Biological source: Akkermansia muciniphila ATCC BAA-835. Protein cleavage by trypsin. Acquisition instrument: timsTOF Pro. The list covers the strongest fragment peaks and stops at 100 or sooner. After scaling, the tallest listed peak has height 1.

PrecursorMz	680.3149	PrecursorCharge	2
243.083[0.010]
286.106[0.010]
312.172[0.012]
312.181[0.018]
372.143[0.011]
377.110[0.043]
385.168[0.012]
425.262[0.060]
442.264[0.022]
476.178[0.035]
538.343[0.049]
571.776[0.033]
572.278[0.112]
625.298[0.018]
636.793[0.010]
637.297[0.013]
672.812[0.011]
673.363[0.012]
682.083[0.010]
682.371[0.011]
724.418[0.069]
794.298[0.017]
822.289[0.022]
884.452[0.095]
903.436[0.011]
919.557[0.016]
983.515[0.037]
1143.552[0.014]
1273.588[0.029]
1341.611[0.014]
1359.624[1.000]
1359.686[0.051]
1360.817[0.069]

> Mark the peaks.
312.181 y2; 425.262 y3; 538.343 y4; 724.418 y5; 884.452 y6; 983.515 y7; 1143.552 y8; 572.278 y8++; 636.793 y9++; 377.110 b3; 476.178 b4; 822.289 b6; 1359.624 p; 637.297 y9++ 13C

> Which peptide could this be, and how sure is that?
SEC(cam)VC(cam)WILHR
Reliability: 99%
Also possible: none

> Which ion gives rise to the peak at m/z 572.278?
The ion y8++ gives the peak at m/z 572.278; it corresponds to the last 8 residues (CVCWILHR), charge 2+.

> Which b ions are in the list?
b3, b4 and b6.